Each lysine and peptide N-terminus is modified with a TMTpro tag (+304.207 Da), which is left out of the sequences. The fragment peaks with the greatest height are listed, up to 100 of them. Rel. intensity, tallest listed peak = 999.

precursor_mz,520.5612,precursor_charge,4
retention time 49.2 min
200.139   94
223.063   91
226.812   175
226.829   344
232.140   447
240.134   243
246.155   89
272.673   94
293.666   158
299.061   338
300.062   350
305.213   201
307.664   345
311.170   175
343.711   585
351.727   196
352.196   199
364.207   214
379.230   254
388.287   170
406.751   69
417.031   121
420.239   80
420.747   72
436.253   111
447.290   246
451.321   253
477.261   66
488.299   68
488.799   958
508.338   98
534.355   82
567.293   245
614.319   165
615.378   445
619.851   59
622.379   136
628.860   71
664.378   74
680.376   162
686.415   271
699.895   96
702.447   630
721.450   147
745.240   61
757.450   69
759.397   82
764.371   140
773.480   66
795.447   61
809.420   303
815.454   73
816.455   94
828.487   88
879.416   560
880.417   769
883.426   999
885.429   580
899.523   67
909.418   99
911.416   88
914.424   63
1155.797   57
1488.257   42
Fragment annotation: {"y4": 702.447, "b4": 615.378, "b5": 686.415, "y1": 451.321, "b2": 447.290, "tag ion": 305.213, "y4²⁺": 351.727, "b7": 828.487, "y2": 534.355, "b6": 757.450, "b8": 899.523, "y5": 773.480}
Interpretation: AAPAAAAAPAPAAAPAT(-18.01)K
Est. probability: 0.90
Formula: C82[13C]14H157N21[15N]4O25 | Precursor mass error: +1.1 ppm | Intensity explained: 19% | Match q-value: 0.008 | Protein's organism: Bdellovibrio bacteriovorus | Stretches of unproven order: A1-A2, P3-A4, P9-A13, P15-A16

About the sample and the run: Digested with trypsin. Measurements were performed with Orbitrap Fusion Lumos as the instrument.